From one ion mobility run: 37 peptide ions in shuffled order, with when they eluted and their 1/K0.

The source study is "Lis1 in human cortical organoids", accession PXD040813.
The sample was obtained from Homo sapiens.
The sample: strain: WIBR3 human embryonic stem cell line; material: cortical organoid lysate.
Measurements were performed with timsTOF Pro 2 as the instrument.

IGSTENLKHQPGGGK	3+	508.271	4.1	0.745
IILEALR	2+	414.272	44.5	0.762
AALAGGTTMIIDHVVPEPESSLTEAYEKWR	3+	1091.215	78.3	1.116
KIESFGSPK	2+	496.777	10.4	0.810
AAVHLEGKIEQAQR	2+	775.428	16.8	1.013
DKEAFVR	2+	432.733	8.1	0.766
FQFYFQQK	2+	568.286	49.8	0.873
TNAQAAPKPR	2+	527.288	3.4	0.882
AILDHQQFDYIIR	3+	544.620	55.6	0.796
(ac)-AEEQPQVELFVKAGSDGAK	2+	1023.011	57.0	1.164
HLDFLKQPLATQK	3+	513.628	41.5	0.800
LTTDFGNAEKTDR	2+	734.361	19.8	0.965
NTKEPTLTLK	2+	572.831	18.3	0.890
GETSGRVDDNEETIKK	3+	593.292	8.0	0.814
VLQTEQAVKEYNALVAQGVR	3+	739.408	57.0	0.985
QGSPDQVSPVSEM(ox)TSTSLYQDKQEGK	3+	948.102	34.4	1.058
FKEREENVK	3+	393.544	3.9	0.700
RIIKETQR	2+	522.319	2.9	0.825
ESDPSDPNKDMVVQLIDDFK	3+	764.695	78.2	0.876
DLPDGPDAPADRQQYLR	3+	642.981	38.2	0.797
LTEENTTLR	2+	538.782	15.1	0.834
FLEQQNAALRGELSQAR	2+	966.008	43.8	1.119
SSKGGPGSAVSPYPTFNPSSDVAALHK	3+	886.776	47.9	0.982
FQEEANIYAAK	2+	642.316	29.9	0.929
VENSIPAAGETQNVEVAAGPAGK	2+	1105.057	41.7	1.187
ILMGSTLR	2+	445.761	31.1	0.782
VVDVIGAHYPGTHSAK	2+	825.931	25.9	1.055
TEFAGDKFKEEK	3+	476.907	13.0	0.753
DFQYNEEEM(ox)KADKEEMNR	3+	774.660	25.2	0.932
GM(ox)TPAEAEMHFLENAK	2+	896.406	50.1	1.106
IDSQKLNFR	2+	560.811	20.5	0.866
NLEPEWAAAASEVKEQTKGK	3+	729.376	45.0	0.942
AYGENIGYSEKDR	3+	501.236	17.4	0.802
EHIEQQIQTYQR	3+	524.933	22.6	0.779
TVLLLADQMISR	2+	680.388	63.9	0.968
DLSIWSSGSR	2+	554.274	46.1	0.821
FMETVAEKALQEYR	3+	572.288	53.6	0.848